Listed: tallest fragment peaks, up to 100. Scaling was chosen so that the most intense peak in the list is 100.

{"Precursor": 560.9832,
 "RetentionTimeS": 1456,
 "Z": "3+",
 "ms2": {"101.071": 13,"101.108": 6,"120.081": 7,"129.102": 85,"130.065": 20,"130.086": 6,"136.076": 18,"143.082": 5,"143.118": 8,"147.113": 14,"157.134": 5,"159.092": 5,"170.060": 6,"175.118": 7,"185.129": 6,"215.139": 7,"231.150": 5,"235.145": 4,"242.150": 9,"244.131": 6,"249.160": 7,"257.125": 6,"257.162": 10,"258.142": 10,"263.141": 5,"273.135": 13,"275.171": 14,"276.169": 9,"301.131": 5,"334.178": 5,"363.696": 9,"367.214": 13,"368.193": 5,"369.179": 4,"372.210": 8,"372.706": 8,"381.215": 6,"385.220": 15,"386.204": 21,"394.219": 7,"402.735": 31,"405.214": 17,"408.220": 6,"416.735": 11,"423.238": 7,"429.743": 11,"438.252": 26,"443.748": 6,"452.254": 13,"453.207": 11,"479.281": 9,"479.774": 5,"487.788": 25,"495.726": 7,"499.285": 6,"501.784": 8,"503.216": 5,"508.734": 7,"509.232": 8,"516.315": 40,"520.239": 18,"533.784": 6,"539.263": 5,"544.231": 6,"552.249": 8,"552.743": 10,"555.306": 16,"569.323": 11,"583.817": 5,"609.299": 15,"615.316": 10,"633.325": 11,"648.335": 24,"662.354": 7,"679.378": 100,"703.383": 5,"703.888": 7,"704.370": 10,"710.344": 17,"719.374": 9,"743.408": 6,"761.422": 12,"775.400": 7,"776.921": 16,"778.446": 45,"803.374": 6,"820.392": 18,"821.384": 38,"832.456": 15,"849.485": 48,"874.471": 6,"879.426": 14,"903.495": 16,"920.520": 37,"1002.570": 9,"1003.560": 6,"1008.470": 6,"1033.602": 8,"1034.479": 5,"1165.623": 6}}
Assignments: [(147.113, "y1"), (275.171, "y2"), (516.315, "y4"), (679.378, "y5"), (778.446, "y6"), (849.485, "y7"), (920.520, "y8"), (1033.602, "y9"), (703.383, "y12^2"), (776.921, "y13^2"), (276.169, "b2"), (405.214, "b3"), (520.239, "b4"), (648.335, "b5"), (761.422, "b6"), (381.215, "b6^2"), (832.456, "b7"), (416.735, "b7^2"), (903.495, "b8"), (452.254, "b8^2"), (1002.570, "b9"), (501.784, "b9^2"), (1165.623, "b10"), (703.888, "b12^2"), (129.102, "y1-H2O"), (130.086, "y1-NH3"), (257.162, "y2-H2O"), (258.142, "y2-NH3"), (385.220, "y3-H2O"), (386.204, "y3-NH3"), (499.285, "y4-NH3"), (662.354, "y5-NH3"), (503.216, "b4-NH3"), (743.408, "b6-H2O"), (372.210, "b6-H2O^2"), (408.220, "b7-NH3^2"), (101.108, "a1"), (555.306, "p-NH3^3"), (143.082, "AA internal"), (157.134, "LA-CO internal"), (185.129, "LA internal"), (235.145, "VY-CO internal"), (242.150, "IQ internal"), (244.131, "DK internal"), (257.125, "QQ internal"), (263.141, "VY internal"), (334.178, "AVY internal"), (101.071, "Q immonium"), (120.081, "F immonium"), (136.076, "Y immonium")]
Best match: KFEDKLAAVYIQQK (firm, 99%)
Modified residues: none; Formula: C78H125N19O22; Intensity explained: 61%; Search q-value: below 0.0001; Protein match: Pyruvate dehydrogenase E1 component subunit alpha (pdhA, F0REB7); Location: 21-34; Species: Cellulophaga lytica; Neutral mass: 1679.928 Da; Order not shown by the fragments: I11-Q12

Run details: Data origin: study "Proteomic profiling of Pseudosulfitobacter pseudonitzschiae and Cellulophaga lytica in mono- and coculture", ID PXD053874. The study covers Cellulophaga lytica and Pseudosulfitobacter pseudonitzschiae. The sample: material: cells from agar colonies; medium: RMAR agar (1.2% agar). Proteins were cut into peptides with trypsin. Fragment spectra were generated by HCD and measured on Orbitrap Exploris 480.